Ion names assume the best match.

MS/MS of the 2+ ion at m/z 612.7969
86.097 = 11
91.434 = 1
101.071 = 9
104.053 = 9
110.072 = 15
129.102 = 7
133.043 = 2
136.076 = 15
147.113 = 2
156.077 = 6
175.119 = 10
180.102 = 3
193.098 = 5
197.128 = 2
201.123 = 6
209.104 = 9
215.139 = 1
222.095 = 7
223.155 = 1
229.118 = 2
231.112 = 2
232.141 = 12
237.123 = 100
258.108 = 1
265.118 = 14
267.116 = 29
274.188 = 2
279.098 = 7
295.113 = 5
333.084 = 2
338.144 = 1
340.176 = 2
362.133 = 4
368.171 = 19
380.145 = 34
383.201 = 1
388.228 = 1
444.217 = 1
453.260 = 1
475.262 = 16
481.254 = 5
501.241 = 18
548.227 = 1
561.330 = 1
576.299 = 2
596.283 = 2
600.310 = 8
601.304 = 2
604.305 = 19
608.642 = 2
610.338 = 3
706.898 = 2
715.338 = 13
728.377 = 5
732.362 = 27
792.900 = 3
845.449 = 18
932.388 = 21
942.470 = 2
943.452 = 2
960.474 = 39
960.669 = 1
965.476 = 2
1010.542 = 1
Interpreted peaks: 175.12 is y1, 274.19 is y2, 388.23 is y3, 475.26 is y4, 604.31 is y5, 732.36 is y6, 845.45 is y7, 960.47 is y8, 265.12 is b2, 380.15 is b3, 715.34 is y6-NH3, 942.47 is y8-H2O, 943.45 is y8-NH3, 362.13 is b3-H2O, 237.12 is a2, 201.12 is int(DL-CO), 229.12 is int(DL), 258.11 is int(QE), 279.10 is int(YD), 86.10 is immonium L/I, 101.07 is immonium Q, 136.08 is immonium Y
Matches:
1. TYDLQESNVR - near certain, 99%
Formula: C51H81N15O20
Calculated mass: 1223.5782 Da
Explained intensity: 61%
Bond coverage: 8 of 9
Measured neutral mass: 1223.579 Da

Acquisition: The sample was taken from Homo sapiens. Sample details: material: peripheral blood mononuclear cell nuclear extract; treatment: none (nuclear proteome); extract: nuclear extract, FASP digest; method: label-free, SAX fractionation; fraction: SAX pH 11. The data were collected using HCD fragmentation.